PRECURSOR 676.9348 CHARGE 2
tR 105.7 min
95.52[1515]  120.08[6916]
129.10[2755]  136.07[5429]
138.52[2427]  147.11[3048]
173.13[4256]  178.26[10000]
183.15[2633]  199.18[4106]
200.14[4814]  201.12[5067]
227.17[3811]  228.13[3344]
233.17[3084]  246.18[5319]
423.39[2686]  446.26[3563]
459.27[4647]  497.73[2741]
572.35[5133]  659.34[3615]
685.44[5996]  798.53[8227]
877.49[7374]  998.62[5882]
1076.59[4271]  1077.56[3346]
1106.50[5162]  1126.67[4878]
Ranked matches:
* IIQSILLIGLNR (confidence 99%)
Monoisotopic mass: 1351.8551 Da | Precursor mass error: -0.1 ppm | Explained intensity: 28% | Neutral mass: 1351.855 Da | Order not fixed by the main ion series: S4-I5, G9-R12
Assigned peaks:
798.53  y7
685.44  y6
998.62  y9
572.35  y5
459.27  y4
199.18  a2
227.17  b2

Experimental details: Recorded for this sample: organism: Saccharomyces cerevisiae. The digest was prepared with trypsin. Precursors were fragmented using HCD.